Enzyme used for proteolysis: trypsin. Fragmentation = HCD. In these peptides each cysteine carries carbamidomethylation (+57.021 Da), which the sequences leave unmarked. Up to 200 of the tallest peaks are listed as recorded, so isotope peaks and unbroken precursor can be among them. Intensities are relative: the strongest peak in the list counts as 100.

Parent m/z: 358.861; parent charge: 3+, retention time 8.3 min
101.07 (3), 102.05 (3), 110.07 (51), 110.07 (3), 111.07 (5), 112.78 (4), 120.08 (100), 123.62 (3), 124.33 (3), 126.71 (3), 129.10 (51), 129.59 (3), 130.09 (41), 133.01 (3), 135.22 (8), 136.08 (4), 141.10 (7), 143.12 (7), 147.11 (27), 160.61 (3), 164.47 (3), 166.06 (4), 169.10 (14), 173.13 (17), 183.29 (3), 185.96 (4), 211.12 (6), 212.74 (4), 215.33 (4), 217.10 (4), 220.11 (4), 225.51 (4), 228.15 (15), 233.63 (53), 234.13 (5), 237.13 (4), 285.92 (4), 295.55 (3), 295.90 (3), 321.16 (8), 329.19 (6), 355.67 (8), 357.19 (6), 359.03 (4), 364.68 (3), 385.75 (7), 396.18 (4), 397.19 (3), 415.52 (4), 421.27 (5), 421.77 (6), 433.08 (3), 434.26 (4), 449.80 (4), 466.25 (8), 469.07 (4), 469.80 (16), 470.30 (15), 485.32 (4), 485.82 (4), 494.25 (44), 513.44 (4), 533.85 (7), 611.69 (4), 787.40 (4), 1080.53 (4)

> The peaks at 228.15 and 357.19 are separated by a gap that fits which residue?
For a gap of 129.04, the match is glutamate (E), with residue mass 129.04.

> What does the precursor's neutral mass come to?
The value is 1073.561 Da, the product of (m/z − 1.00728) and 3.

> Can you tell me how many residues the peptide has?
A total of 9 residues.

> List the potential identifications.
1. AREHFSTVK, probability 0.99

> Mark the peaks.
110.07 -> imm H, 111.07 -> imm H 13C, 120.08 -> imm F, 129.10 -> y1-H2O, 130.09 -> y1-NH3, 147.11 -> y1, 211.12 -> b2-NH3, 228.15 -> b2, 321.16 -> b5^2, 329.19 -> a3, 355.67 -> b6-H2O^2, 357.19 -> b3, 364.68 -> b6^2, 434.26 -> y4, 466.25 -> a4, 494.25 -> b4

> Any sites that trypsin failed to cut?
1; cleavage was missed after R2.

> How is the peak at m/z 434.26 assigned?
At m/z 434.26: y4, corresponding to the last 4 residues (STVK), charge 1+.

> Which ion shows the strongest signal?
It is imm F at m/z 120.08: the immonium ion of phenylalanine.

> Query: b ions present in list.
b2, b3, b4, b5 and b6.